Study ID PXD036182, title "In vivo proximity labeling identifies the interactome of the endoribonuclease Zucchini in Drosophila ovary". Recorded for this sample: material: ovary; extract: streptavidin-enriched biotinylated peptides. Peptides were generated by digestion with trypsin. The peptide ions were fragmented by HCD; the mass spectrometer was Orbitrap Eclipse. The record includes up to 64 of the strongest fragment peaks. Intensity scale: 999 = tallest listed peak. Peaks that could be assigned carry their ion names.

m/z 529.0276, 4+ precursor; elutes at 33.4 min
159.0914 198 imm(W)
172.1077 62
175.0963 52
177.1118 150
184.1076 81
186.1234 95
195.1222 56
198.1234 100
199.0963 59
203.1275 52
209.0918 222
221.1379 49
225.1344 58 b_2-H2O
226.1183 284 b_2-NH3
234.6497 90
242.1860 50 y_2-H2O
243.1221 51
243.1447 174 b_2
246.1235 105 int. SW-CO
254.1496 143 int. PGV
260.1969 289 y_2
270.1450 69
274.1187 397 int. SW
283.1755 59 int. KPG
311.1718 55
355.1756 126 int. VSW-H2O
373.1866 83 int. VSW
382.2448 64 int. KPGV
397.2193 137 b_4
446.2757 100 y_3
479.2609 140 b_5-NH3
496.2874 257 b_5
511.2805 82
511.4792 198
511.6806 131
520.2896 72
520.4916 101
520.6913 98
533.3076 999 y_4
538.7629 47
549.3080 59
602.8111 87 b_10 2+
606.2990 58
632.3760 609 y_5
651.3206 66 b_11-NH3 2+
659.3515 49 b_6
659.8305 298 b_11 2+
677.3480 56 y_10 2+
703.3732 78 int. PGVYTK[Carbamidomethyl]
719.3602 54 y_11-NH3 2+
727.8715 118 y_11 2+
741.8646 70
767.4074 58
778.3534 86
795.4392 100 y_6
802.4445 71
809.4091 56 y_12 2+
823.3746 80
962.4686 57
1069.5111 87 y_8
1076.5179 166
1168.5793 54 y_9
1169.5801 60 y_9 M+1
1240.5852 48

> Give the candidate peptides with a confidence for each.
1) NKPGVYTK[Carbamidomethyl]VC[Carbamidomethyl]NYVSWIK | fairly high, 90%

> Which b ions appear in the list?
b2, b4, b5, b6, b10 and b11.

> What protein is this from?
Serine protease 1 (PRSS1, P00760, Bos taurus), residues 224 to 240.

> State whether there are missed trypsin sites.
None.

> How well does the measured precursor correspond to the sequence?
Theoretical m/z 529.0279; mass error -0.6 ppm.